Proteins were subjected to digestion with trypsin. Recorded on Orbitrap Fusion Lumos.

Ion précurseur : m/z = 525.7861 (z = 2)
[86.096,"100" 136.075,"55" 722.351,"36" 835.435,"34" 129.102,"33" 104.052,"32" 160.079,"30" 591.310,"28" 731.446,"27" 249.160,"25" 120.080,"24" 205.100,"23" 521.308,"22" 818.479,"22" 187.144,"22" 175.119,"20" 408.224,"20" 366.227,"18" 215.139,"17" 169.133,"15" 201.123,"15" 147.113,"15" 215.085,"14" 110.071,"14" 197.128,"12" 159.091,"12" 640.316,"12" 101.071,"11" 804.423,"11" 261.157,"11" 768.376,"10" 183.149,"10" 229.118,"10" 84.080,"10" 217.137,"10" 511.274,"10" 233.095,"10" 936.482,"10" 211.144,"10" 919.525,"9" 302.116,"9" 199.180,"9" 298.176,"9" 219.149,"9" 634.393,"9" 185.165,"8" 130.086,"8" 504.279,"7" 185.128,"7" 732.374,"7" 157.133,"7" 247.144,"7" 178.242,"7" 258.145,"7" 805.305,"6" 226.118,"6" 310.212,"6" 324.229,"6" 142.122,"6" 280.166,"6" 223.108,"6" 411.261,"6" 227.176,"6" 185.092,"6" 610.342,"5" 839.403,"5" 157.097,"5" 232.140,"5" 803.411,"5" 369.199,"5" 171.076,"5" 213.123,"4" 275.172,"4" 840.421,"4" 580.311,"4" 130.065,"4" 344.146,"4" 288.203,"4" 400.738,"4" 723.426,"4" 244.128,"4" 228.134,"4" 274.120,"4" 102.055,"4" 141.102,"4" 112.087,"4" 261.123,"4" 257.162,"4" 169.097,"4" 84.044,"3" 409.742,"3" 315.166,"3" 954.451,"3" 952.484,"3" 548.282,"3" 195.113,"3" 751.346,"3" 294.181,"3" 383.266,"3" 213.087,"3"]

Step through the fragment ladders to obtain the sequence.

The neutral mass of the precursor (m/z 525.7861, 2+) is 1049.558 Da.

y ions: C-terminus first, starting mass water plus a proton (19.018):
y1 147.113: +128.095 = K
y2 261.157: +114.044 = N
y3 408.224: +147.067 = F
y4 521.308: +113.084 = L/I
y5 634.393: +113.085 = L/I
y6 731.446: +97.053 = P
y7 818.479: +87.033 = S
y8 919.525: +101.046 = T
Last y ion to MH+: 131.04 = M

It matches MTSPILFNK, which is 1049.558 Da by calculation. The masses do not tell L from I, so that choice is not read from the ladders.

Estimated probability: 0.99
Assigned peaks: 84.080 Imm-K-NH3, 86.096 Imm-L/I, 104.052 Imm-M, 120.080 Imm-F, 129.102 y1-H2O, 130.086 y1-NH3, 147.113 y1, 205.100 a2, 215.085 b2-H2O, 233.095 b2, 244.128 y2-NH3, 261.157 y2, 280.166 int(SPI-H2O), 298.176 int(SPI), 302.116 b3-H2O, 324.229 int(PIL), 366.227 y6²⁺, 400.738 y7-H2O²⁺, 408.224 y3, 409.742 y7²⁺, 411.261 int(SPIL), 504.279 y4-NH3, 521.308 y4, 634.393 y5, 731.446 y6, 818.479 y7, 919.525 y8
Likely interfering peptide: YIDIDWQEAAHGR, charge 3, m/z 525.25; its peaks: 175.119 y1, 232.140 y2, 369.199 y3, 511.274 y5, 640.316 y6, 768.376 y7, 954.451 y8